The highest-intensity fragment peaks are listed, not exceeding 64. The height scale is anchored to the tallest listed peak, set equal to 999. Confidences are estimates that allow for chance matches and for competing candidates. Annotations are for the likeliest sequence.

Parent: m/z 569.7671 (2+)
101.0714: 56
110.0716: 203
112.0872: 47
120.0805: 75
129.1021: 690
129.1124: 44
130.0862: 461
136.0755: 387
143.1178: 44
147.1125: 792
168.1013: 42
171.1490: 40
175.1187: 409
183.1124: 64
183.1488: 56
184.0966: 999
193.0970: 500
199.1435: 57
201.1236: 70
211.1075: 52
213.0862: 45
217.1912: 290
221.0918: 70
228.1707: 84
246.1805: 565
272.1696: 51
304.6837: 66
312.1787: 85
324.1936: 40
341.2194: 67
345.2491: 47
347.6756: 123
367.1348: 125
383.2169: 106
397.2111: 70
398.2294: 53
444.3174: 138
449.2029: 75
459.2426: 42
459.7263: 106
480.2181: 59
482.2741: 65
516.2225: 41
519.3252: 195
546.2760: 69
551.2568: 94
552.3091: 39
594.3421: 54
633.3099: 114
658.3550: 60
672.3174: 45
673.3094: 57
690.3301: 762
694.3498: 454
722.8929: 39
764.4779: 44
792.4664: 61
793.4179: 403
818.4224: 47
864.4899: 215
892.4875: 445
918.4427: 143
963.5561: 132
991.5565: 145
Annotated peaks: 175.1187 (y1 +R) | 312.1787 (y2 +H) | 459.2426 (y3 +F) | 546.2760 (y4 +S) | 633.3099 (y5 +S) | 690.3301 (y6 +G) | 918.4427 (y7 +K[+100.0160]) | 459.7263 (y7(2+)) | 221.0918 (b2 +GY) | 449.2029 (b3 +K[+100.0160]) | 672.3174 (y6-18) | 673.3094 (y6-17) | 193.0970 (a2) | 110.0716 (imm. H) | 112.0872 (imm. R-17) | 120.0805 (imm. F) | 129.1124 (imm. R) | 136.0755 (imm. Y)
Top hit: GYK[+100.0160]GSSFHR, probability 0.90
Elemental formula: C50H71N15O16
Monoisotopic mass: 1137.5203 Da
Mass error: -0.6 ppm
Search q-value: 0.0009
Species: Mus musculus
Precursor neutral mass: 1137.520 Da
Peptide ends: one end was not made by the enzyme
Order not fixed by the main ion series: G1-Y2

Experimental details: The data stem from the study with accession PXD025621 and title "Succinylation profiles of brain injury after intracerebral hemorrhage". The material is from Mus musculus. The sample: strain: C57BL/6; material: brain tissue; treatment: sham (saline injection); time: 3 days after surgery; extract: succinyllysine-enriched peptides. Digest: trypsin. Note that the data were acquired on Q Exactive HF with HCD fragmentation.